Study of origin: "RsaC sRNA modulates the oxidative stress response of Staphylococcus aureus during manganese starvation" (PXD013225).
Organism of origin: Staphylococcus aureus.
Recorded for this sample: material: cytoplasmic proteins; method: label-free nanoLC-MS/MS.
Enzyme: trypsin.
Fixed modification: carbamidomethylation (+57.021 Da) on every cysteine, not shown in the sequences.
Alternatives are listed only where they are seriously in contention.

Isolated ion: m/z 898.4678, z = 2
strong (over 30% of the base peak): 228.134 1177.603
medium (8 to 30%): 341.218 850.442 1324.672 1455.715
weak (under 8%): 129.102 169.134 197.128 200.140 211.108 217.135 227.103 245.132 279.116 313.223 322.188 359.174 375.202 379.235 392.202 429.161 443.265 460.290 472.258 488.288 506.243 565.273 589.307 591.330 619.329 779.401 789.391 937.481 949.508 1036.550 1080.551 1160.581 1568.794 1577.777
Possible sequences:
1. LNIMFPMVATINEFR, 99%
Modifications: none | Elemental formula: C82H130N20O21S2 | Calculated monoisotopic mass: 1794.9161 Da | Precursor error: +2.8 ppm | Matched intensity: 87% | Bonds covered: 10 of 14 | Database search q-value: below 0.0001 | Measured neutral mass: 1794.921 Da
Fragment annotation:
y(10) 1177.603
b(2) 228.134
b(3) 341.218
y(11) 1324.672
y(12) 1455.715
y(7) 850.442
y(8) 949.508
internal-NIM 359.174
internal-NIMF 506.243
y(9) 1080.551
a(2) 200.140
y(6) 779.401
y(10)²⁺ 589.307
b(4) 472.258
y(2) 322.188
internal-IM 245.132
internal-IMF 392.202
internal-MF 279.116
b(5) 619.329
b(2)-NH3 211.108
a(3) 313.223
internal-IM-CO 217.135
y(13) 1568.794
y(10)-NH3 1160.581
y(4) 565.273
a(5) 591.330